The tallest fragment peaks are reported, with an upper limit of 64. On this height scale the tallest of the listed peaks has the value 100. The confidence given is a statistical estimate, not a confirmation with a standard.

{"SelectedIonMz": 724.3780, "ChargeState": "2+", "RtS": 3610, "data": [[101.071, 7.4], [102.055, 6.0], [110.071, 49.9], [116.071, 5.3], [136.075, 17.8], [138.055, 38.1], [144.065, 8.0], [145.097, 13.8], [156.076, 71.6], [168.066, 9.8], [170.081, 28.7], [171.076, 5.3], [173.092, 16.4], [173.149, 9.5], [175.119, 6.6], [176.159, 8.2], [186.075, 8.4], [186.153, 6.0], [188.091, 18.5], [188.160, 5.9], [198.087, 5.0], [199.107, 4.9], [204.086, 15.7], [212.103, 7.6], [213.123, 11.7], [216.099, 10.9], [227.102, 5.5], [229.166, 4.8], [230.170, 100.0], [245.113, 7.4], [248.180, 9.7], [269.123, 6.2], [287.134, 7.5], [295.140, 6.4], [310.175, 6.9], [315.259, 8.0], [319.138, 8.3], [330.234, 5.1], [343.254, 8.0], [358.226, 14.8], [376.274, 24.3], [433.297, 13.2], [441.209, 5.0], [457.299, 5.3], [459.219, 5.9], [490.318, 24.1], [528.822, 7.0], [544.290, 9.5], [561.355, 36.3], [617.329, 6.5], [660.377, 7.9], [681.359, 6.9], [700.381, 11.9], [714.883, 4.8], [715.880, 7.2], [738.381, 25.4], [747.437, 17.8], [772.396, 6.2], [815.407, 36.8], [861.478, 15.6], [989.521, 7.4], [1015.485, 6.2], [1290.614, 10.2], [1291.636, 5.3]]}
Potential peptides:
1. TATNAQNWANK[TMT6plex] [98%]
Modified residues: a TMT 6/10/11-plex tag on K11
Calculated monoisotopic mass: 1446.7418 Da
Observed mass: 1446.741 Da
Order not fixed by the main ion series: T1-A2, T3-A5
Explained peaks:
101.071	Imm-Q
145.097	a2
173.092	b2
230.170	intact tag
376.274	y1
441.209	b5-18
459.219	b5
490.318	y2
561.355	y3
747.437	y4
861.478	y5

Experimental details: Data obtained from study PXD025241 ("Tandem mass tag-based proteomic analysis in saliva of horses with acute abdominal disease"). Biological source: Equus caballus. Experimental condition: material: saliva; mixed conditions: acute abdominal disease and healthy horses with pooled internal standard. The enzyme used for digestion was trypsin. The peptides were measured on Q Exactive Plus.